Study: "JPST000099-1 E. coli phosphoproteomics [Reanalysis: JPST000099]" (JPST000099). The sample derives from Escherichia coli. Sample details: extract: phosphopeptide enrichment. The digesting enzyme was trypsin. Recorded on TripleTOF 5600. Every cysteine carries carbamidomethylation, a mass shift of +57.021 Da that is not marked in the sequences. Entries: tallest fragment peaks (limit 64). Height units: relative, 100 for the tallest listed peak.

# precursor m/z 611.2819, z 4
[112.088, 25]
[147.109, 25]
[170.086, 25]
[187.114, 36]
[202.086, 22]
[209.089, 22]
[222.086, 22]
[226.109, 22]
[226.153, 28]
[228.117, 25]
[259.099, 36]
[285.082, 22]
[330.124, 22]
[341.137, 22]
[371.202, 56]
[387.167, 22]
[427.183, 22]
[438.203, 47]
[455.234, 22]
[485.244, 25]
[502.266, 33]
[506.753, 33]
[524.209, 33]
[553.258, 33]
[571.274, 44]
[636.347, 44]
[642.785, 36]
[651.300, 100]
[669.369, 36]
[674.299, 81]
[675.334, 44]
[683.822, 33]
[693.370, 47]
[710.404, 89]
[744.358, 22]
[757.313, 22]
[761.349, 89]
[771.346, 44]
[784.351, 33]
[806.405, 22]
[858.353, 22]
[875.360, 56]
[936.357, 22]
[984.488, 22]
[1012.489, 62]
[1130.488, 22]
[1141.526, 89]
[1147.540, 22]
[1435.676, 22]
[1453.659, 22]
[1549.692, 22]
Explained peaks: y5 at 502.266, y7 at 674.299, y8 at 761.349, y9++ at 438.203, y14++ at 651.300, y17++ at 875.360, b3 at 371.202, b6 at 636.347, b7 at 693.370, b9 at 1012.489, b9++ at 506.753, b10 at 1141.526, b10++ at 571.274, b13++ at 683.822, b14 at 1453.659, b15++ at 784.351, y5-NH3 at 485.244, y9-NH3 at 858.353, y12-NH3 at 1130.488, y14-NH3++ at 642.785, b14-H2O at 1435.676, b15-H2O at 1549.692, a9 at 984.488, imm R-NH3 at 112.088
Candidate peptides:
1. DVRPPAGW(+3.99)EEPGASNNSGDNGSPK - 40%
Observed mass: 2441.098 Da